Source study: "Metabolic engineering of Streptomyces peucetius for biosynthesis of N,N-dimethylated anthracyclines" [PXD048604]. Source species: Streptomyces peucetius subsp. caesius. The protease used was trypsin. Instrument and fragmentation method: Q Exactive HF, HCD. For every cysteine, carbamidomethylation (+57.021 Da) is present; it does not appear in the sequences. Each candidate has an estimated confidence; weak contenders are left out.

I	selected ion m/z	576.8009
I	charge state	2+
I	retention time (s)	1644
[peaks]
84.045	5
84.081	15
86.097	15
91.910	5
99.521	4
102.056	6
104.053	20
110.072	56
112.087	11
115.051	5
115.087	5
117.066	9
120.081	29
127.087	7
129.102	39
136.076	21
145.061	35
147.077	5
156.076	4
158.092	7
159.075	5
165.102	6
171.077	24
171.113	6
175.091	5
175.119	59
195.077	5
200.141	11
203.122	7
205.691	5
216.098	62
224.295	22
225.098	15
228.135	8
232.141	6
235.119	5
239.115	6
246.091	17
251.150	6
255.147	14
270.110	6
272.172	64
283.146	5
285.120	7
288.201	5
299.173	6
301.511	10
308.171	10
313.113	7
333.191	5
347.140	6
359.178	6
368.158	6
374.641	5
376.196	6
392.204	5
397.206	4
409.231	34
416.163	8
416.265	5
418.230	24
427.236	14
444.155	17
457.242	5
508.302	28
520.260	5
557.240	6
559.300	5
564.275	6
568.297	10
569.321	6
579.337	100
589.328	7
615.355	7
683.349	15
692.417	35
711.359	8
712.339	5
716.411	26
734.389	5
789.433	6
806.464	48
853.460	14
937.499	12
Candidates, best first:
#1 SGAMNIAVHPR (high)
Molecular formula: C48H81N17O14S; Error: +0.2 ppm; Source protein: RNA polymerase-binding protein RbpA (rbpA, A0ABY6I4U8); Species: Streptomyces peucetius; Order taken from the database: S1-G2
Annotated peaks:
ion	m/z
y5	579.34
y2	272.17
b3	216.10
y1	175.12
imm. H	110.07
y7	806.46
b2	145.06
y6	692.42
y3	409.23
y4	508.30
imm. M	104.05
b5-NH3	444.16
internal MN	246.09
imm. L/I	86.10
y2-NH3	255.15
y8	937.50
imm. R-NH3	112.09
internal NI-CO	200.14
internal AVH	308.17
a2	117.07
internal NI	228.14
y1-NH3	158.09
b6-NH3	557.24
b4	347.14
y7-NH3	789.43
internal AV	171.11
internal NIA	299.17
internal MNI	359.18
internal HP	235.12
y3-NH3	392.20